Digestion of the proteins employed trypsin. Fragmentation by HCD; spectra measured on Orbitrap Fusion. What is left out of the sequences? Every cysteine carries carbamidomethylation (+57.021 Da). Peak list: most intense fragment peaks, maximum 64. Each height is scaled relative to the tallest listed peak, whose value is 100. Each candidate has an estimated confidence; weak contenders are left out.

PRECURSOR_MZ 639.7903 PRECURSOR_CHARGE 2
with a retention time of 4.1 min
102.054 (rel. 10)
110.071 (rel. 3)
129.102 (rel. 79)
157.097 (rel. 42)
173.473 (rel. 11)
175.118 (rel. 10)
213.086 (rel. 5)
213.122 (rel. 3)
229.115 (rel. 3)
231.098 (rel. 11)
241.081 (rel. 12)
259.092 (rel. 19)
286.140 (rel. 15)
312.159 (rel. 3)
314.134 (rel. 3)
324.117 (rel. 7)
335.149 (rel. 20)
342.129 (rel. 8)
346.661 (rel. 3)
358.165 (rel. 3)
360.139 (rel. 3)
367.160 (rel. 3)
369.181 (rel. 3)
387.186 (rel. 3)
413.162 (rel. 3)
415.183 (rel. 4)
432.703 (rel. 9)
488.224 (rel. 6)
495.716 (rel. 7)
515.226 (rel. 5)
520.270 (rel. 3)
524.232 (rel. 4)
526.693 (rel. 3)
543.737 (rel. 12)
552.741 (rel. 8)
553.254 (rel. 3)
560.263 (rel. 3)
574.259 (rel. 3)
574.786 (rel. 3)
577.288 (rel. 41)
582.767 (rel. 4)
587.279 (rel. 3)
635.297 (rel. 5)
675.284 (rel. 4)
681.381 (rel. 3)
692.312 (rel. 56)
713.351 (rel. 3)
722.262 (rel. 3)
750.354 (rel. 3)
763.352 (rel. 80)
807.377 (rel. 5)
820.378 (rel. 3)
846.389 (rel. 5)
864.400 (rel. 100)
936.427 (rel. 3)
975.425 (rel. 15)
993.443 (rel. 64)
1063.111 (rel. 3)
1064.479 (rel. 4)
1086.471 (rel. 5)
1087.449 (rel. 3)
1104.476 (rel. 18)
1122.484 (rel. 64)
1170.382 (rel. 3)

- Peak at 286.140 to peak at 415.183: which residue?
  The two peaks differ by 129.043; this matches glutamate (E), residue mass 129.043.

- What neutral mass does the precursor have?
  Take the m/z, subtract 1.00728, multiply what remains by 2, and you get 1277.566 Da.

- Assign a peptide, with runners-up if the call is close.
  GVEETADK[+114.0429]CR
Confidence: 99%

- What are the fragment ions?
  175.118: y1+; 335.149: y2+; 577.288: y3+; 692.312: y4+; 763.352: y5+; 864.400: y6+; 432.703: y6++; 993.443: y7+; 1122.484: y8+; 157.097: b2+; 286.140: b3+; 415.183: b4+; 552.741: b9++; 560.263: y3-NH3+; 675.284: y4-NH3+; 846.389: y6-H2O+; 975.425: y7-H2O+; 488.224: y7-H2O++; 129.102: a2+; 387.186: a4+; 213.086: internal ET-H2O; 231.098: internal ET; 241.081: internal EE-H2O; 259.092: internal EE; 342.129: internal EET-H2O; 360.139: internal EET; 102.054: immonium E

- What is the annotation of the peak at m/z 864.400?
  Ion y6+ is the peak at m/z 864.400: the last 6 residues (TADKCR), charge 1+.